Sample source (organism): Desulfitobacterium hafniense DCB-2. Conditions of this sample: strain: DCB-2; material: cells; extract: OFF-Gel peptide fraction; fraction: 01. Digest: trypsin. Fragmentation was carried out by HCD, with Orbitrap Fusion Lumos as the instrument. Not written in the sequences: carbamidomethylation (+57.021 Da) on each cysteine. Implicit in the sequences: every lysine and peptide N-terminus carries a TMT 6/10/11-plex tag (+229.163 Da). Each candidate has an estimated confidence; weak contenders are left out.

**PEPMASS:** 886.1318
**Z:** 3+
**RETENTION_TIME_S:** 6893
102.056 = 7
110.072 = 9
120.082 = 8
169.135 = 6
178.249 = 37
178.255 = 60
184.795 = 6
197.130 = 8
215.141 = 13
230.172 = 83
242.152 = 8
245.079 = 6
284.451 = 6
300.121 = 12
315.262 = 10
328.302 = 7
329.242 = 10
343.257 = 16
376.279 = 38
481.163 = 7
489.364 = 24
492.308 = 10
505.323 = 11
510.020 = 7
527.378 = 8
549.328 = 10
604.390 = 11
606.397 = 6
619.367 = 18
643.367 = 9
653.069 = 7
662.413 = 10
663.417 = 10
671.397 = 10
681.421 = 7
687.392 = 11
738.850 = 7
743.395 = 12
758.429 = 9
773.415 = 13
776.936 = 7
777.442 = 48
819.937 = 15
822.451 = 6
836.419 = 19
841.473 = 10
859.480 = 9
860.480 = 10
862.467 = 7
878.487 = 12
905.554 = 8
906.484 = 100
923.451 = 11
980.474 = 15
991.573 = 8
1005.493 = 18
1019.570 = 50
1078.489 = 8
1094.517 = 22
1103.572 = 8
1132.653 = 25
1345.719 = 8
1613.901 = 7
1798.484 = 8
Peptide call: VYGLDEILTESINGSGCNEK, very high, 99%
Mods: only the fixed ones
Monoisotopic mass: 2655.3467 Da
Precursor mass error: +10.1 ppm
Bond coverage: 15 of 19
Protein's organism: Desulfitobacterium hafniense
Measured neutral mass: 2655.374 Da
Residues whose order the peaks leave open: T9-I12, G16-C17
Labelled peaks:
102.056  imm(E)
230.172  tag ion
329.242  b1
376.279  y1
492.308  b2
505.323  y2
549.328  b3
619.367  y3
662.413  b4
777.442  b5
836.419  y5
878.487  a6
906.484  b6
923.451  y6
980.474  y7
991.573  a7
1019.570  b7
1094.517  y8
1132.653  b8
Probably co-isolated: LAEQSTLSSAQIETIIHDIK/3 at m/z 885.85, with y2 489.364, y3 604.390, b4 671.397, b5 758.429, b6 859.480, b11 1345.719